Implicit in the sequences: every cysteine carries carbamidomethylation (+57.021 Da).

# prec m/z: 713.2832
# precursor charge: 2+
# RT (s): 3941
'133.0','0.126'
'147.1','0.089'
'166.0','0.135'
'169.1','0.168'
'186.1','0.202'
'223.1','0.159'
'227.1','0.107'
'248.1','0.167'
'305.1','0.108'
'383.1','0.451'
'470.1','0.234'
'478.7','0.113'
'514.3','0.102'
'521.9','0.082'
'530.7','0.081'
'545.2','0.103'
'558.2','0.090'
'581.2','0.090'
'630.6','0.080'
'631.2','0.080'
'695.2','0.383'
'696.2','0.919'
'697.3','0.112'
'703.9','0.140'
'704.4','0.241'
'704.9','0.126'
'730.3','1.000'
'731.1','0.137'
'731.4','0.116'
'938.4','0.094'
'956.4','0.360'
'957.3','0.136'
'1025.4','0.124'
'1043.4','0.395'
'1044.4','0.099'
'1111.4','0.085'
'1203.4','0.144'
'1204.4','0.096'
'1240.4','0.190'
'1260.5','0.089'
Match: GQEKDGDPESCGF (99%)
Modifications: only the fixed ones | Matched intensity: 77% | Bonds covered: 8 of 12 | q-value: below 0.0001 | Precursor neutral mass: 1424.552 Da | Order not shown by the fragments: G1-Q2, K4-D5, G6-D7, P8-E9
Fragment ions:
- y1, 166.0
- b2-NH3, 169.1
- b2, 186.1
- y2, 223.1
- y3, 383.1
- y4, 470.1
- b9^2+, 478.7
- b5, 558.2
- y5-H2O, 581.2
- b12^2+, 631.2
- y6, 696.2
- y6 isotope, 697.3
- precursor-H2O^2+, 704.4
- b7, 730.3
- b7 isotope, 731.1
- b9-H2O, 938.4
- b9, 956.4
- b9 isotope, 957.3
- b10-H2O, 1025.4
- b10, 1043.4
- b10 isotope, 1044.4
- y10, 1111.4
- b11, 1203.4
- b11 isotope, 1204.4
- y11, 1240.4
- b12, 1260.5

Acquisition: The sample was prepared from Mus musculus. Peptides were produced with trypsin as the protease. Spectra were recorded on Orbitrap Fusion Lumos using HCD fragmentation. Fragment tolerance: 0.5 m/z.